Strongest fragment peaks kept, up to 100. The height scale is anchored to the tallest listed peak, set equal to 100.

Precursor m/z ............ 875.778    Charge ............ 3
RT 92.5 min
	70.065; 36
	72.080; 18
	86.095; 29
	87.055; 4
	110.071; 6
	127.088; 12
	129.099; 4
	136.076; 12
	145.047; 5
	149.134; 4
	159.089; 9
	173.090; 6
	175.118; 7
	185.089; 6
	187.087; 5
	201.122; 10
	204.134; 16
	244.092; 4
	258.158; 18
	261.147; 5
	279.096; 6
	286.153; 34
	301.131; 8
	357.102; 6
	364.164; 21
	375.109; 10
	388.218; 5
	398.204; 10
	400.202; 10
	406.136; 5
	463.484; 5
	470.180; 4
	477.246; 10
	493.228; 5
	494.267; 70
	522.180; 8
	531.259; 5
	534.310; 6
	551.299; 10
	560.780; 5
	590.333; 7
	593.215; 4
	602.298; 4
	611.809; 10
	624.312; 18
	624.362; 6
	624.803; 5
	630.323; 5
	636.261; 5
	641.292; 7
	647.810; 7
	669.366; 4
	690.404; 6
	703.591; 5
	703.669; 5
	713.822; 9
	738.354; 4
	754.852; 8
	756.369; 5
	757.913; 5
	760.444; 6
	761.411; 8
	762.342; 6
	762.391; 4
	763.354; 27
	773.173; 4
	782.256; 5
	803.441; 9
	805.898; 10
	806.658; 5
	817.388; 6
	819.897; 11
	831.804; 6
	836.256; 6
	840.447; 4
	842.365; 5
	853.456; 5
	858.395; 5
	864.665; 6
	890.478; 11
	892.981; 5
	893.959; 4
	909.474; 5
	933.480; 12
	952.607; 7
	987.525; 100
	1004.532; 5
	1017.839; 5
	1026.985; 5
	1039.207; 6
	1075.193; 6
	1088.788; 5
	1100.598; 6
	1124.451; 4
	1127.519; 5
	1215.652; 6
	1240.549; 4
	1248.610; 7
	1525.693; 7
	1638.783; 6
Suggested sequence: VWNPVHSLANEYDIPSNVLLC(+57.02)GK 99%
Modifications: carbamidomethylation on C21
Molecular formula: C118H181N31O35S
Calculated mass: 2624.3057 Da
Intensity explained: 59%
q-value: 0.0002
Protein: L-ascorbate oxidase-like protein (L484_013221, W9SSL4)
Residues: 513-535
Peak labels: 70.07 = imm(P), 72.08 = imm(V), 86.10 = imm(L/I), 87.06 = imm(N), 110.07 = imm(H), 136.08 = imm(Y), 201.12 = int SL, 204.13 = y2, 244.09 = int NE, 258.16 = a2, 279.10 = int YD, 286.15 = b2, 301.13 = int WN, 364.16 = y3, 398.20 = int PSNV, 400.20 = b3, 477.25 = y4, 494.27 = y9++, 522.18 = int NEYD, 590.33 = y5, 624.31 = b11++, 754.85 = b13-NH3++, 763.35 = b13++, 803.44 = y7, 819.90 = b14++, 890.48 = y8, 933.48 = b8, 987.53 = y9, 1004.53 = b9, 1100.60 = y10, 1215.65 = y11, 1525.69 = b13, 1638.78 = b14

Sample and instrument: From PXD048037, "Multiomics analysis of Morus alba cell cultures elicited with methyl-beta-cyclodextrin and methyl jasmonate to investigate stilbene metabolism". Species: Morus alba. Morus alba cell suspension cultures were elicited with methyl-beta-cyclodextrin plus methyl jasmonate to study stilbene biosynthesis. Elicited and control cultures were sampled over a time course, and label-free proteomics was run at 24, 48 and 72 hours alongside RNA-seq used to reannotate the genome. Recorded for this sample: material: suspension culture cells; extract: total protein, phenol extraction, tryptic digest. Peptides were produced with trypsin as the protease. The instrument was 6550 iFunnel Q-TOF LC/MS, and the fragmentation method was CID.